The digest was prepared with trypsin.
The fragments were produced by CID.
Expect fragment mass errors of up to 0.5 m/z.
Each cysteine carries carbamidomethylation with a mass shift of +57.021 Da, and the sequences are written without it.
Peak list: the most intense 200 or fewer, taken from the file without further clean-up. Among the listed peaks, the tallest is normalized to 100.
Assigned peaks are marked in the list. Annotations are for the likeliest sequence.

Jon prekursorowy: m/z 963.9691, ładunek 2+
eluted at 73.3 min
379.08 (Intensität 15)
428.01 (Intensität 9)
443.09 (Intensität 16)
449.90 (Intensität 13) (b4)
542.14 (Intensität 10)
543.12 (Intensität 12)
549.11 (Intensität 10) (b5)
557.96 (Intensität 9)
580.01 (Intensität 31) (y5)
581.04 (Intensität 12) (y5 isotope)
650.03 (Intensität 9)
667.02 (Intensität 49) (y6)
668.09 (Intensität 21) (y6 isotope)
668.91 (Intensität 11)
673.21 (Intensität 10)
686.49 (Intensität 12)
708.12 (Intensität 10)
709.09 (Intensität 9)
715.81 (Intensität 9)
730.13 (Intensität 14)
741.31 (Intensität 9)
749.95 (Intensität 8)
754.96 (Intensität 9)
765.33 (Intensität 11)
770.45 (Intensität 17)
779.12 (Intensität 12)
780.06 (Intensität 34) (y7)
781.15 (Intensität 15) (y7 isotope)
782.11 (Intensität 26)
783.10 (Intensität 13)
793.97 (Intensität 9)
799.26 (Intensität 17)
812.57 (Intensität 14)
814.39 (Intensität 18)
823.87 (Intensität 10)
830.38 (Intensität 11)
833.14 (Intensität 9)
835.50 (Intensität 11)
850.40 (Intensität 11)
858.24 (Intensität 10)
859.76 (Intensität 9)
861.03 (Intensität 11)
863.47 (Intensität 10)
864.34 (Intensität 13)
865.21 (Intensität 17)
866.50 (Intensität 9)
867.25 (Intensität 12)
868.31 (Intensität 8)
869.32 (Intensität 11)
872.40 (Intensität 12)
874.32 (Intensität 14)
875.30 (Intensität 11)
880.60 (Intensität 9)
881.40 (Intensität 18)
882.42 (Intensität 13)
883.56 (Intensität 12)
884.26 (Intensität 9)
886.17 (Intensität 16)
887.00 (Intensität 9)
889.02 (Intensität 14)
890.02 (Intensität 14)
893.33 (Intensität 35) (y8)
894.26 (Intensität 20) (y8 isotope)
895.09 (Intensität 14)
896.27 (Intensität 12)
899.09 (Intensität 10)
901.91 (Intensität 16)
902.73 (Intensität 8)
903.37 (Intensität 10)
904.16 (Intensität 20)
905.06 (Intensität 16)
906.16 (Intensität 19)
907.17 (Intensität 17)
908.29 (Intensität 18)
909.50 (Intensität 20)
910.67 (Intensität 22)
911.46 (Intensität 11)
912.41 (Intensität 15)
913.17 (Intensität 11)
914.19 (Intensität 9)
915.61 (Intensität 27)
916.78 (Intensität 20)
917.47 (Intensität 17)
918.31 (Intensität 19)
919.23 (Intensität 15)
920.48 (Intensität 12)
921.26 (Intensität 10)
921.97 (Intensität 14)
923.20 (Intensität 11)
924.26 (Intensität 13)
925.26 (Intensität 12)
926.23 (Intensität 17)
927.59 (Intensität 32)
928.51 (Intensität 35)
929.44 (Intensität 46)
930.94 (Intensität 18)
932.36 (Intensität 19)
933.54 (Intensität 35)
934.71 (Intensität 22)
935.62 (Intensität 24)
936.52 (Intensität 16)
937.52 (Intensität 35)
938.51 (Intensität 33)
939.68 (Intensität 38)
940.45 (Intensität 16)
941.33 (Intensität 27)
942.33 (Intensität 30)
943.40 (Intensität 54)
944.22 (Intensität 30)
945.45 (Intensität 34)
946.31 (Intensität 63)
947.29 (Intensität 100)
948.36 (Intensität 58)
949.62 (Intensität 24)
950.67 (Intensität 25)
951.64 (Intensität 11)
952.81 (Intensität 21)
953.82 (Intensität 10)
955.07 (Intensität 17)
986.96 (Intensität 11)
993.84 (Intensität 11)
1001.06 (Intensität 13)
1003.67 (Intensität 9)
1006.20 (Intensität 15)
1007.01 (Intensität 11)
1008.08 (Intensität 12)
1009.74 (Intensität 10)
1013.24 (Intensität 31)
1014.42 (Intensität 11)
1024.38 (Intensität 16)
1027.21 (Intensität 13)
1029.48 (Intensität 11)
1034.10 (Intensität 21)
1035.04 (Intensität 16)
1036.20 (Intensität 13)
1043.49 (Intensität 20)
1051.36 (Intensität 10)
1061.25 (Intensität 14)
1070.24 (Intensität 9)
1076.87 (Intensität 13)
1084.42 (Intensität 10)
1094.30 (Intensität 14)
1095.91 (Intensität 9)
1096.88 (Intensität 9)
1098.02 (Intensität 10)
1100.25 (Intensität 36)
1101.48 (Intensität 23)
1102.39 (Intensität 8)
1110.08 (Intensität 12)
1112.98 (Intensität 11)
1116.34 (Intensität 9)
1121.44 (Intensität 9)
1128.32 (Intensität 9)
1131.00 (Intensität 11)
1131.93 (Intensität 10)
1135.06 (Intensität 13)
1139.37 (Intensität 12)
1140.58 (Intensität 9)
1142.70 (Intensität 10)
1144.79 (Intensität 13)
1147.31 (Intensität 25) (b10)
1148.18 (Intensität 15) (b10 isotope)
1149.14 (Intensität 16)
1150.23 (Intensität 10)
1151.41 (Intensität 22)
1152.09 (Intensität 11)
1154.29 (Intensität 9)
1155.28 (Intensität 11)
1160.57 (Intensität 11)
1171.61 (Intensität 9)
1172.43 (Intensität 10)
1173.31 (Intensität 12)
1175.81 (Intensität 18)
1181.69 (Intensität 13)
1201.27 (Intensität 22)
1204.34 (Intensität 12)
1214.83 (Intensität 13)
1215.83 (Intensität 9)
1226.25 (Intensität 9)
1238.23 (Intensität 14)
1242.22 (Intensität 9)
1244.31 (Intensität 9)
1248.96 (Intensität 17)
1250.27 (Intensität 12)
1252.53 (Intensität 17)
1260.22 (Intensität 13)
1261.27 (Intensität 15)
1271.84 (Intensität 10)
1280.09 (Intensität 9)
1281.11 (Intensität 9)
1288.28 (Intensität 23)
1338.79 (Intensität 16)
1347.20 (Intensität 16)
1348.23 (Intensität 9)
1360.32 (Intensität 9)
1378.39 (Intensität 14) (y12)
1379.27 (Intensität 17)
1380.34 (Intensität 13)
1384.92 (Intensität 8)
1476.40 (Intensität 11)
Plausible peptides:
1) CFAAVENEIILSGFDNK (highly likely, 90%)
Modifications: only the fixed ones
Chemical formula: C85H131N21O28S
Share of listed intensity explained: 9%
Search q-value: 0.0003
Measured neutral mass: 1925.924 Da
Residues the ladder does not order: C1-A4, E6-I9, G13-K17